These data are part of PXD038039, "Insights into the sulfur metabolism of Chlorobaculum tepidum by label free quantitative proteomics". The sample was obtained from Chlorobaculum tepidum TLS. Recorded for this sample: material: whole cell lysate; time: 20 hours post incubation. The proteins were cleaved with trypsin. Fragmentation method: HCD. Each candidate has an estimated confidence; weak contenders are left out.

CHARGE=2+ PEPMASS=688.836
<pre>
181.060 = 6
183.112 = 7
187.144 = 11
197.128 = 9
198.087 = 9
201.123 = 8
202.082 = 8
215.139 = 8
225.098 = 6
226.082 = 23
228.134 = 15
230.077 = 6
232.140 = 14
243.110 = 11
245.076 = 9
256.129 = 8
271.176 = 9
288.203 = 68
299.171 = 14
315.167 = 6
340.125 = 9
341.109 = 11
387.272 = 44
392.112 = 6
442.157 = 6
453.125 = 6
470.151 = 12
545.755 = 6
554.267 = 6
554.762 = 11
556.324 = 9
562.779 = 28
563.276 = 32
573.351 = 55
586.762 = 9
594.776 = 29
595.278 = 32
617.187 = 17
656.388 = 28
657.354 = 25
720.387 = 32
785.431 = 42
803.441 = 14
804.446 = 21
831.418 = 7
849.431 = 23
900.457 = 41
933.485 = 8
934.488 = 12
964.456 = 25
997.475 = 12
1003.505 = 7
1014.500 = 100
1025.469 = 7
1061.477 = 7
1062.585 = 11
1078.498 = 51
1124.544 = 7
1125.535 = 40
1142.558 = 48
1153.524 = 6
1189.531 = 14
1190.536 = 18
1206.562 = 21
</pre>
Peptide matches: {"AVQNDEM[+15.9949]WVLR": 0.99}
Mods: oxidation on M7
Elemental formula: C59H93N17O19S
Monoisotopic mass: 1375.6554 Da
Matched intensity: 60%
Cleavages seen: 8 of 10
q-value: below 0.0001
Measured neutral mass: 1375.657 Da
Order not shown by the fragments: A1-V2, L10-R11
Labelled peaks: 288.20 y2, 387.27 y3, 573.35 y4, 720.39 y5, 849.43 y6, 964.46 y7, 1078.50 y8, 1206.56 y9, 299.17 b3, 556.32 y4-NH3, 656.39 y5-CH4SO, 785.43 y6-CH4SO, 831.42 y6-H2O, 900.46 y7-CH4SO, 1014.50 y8-CH4SO, 1061.48 y8-NH3, 1142.56 y9-CH4SO, 1189.53 y9-NH3, 594.78 y9-H2O++, 1025.47 b9-CH4SO, 271.18 a3, 392.11 internal DEM[+15.9949], 595.28 y9-H2O++ iso1, 1190.54 y9-NH3 iso1